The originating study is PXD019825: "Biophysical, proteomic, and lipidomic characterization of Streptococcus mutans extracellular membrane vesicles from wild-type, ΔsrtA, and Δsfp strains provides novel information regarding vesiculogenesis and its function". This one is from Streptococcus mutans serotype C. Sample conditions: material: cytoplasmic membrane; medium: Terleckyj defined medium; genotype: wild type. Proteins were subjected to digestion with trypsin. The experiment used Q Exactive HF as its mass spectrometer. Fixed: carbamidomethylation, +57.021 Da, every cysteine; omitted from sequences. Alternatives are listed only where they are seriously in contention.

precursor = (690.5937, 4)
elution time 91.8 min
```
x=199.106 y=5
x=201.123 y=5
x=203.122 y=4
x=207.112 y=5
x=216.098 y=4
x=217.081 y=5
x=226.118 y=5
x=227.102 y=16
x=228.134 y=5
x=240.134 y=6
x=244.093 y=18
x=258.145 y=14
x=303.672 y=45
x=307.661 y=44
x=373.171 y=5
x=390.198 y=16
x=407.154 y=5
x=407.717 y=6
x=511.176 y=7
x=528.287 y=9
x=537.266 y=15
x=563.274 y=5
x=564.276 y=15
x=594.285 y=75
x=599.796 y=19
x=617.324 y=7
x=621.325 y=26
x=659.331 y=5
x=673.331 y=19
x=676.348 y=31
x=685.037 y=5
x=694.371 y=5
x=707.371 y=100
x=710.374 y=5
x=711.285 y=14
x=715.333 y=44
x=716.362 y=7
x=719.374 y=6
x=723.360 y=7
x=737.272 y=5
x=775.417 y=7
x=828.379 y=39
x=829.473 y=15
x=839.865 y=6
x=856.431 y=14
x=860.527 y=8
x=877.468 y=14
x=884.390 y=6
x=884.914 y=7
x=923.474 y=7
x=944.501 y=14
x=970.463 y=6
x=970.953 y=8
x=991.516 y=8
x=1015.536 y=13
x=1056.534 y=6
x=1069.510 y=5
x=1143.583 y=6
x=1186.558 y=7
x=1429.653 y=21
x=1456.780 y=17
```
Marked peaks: 390.20 y3, 537.27 y4, 594.29 y5, 707.37 y6, 877.47 y8, 991.52 y9, 617.32 y11++, 723.36 y13++, 719.37 b6, 1056.53 b9, 1429.65 b12, 715.33 b12++, 828.38 b14++, 884.91 b15++, 970.46 b17++, 258.15 y2-H2O, 373.17 y3-NH3, 226.12 b2-NH3, 199.11 PE-CO internal, 201.12 IS internal, 216.10 NE-CO internal, 217.08 DT internal, 227.10 PE internal, 228.13 LN internal, 244.09 NE internal, 511.18 HEED internal
Candidate peptides:
1. KNDTFISLHEEDPELNGILGFNEK [99%]
Calculated monoisotopic mass: 2758.3450 Da | Matched intensity: 52% | Backbone bonds with an ion: 13 of 23 | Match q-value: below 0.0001 | Source protein: Dihydroorotase (pyrC, A0AAX1K3H1) | Position in protein: 169-192 | Taxon: Streptococcus mutans | Observed mass: 2758.346 Da